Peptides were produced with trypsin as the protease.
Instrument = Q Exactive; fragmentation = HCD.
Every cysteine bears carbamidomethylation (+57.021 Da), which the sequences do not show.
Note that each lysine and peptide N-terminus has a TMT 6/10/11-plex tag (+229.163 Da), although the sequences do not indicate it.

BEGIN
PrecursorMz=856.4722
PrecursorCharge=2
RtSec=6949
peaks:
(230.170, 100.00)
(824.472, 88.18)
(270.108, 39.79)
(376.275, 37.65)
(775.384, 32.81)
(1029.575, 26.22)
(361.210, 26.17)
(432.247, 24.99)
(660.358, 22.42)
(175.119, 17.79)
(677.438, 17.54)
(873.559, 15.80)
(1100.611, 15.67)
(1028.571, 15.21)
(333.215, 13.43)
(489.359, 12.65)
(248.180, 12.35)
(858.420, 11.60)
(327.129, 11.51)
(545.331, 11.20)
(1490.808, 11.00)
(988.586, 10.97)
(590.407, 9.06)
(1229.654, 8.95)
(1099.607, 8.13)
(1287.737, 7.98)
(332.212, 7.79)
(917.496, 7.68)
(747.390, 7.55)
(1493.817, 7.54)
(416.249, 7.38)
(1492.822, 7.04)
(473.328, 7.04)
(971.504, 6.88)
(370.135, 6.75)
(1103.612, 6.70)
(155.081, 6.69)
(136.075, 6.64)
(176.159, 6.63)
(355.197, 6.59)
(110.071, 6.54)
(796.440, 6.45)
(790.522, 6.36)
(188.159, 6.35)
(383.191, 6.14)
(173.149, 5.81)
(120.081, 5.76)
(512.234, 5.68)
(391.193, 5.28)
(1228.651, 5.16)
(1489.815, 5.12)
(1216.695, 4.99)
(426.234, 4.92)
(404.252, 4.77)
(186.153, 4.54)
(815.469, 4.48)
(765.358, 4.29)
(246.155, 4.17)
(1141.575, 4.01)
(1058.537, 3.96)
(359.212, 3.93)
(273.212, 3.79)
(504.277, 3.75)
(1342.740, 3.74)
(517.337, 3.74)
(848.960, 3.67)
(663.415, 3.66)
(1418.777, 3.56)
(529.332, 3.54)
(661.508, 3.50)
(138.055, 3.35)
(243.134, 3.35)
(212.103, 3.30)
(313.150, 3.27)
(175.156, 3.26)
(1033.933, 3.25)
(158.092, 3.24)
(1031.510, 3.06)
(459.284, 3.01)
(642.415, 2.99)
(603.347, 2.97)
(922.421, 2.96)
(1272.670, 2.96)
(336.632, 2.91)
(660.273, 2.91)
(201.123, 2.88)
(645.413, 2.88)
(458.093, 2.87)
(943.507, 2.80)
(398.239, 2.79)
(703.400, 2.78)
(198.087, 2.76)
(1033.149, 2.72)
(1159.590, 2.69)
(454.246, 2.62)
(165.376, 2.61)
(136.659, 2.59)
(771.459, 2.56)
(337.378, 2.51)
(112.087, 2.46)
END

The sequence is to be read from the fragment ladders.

The precursor's neutral mass is 1710.930 Da, given m/z 856.4722 and charge 2+.

y fragments, read from the C-terminus, starting with one water and one proton (19.018):
y1 376.275: +357.257 = K(+229.16)
y2 489.359: +113.084 = L/I
y3 590.407: +101.048 = T
y4 677.438: +87.031 = S
y5 790.522: +113.084 = L/I
MH+ exceeds the last y ion by 921.42, corresponding to an unassigned stretch

b-ion series, N-terminus onward, starting at 1.007 (a proton):
b1 361.210: +360.203 = M with the terminal +229.16
b2 432.247: +71.037 = A
b3 545.331: +113.084 = L/I
b4 660.358: +115.027 = D
b5 775.384: +115.026 = D
b6 922.421: +147.037 = M(+15.99)

Matched to MALDDM(ox)ISTLK, 1710.930 Da calc. The mass differences alone cannot distinguish L from I.

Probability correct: 99%
What each peak is: cleaved tag at 230.17, prec-CH4SO++ at 824.47, y1 at 376.28, b5 at 775.38, b1 at 361.21, b2 at 432.25, b4 at 660.36, y4 at 677.44, y6-CH4SO at 873.56, a1 at 333.22, y2 at 489.36, b6-CH4SO at 858.42, b3 at 545.33, y7-CH4SO at 988.59, y3 at 590.41, y10-CH4SO at 1287.74, a5 at 747.39, b7-CH4SO at 971.50, y8-CH4SO at 1103.61, y5 at 790.52, y9-CH4SO at 1216.70, a2 at 404.25, b8-CH4SO at 1058.54, a3 at 517.34, b6 at 922.42, b10-CH4SO at 1272.67, b9-CH4SO at 1159.59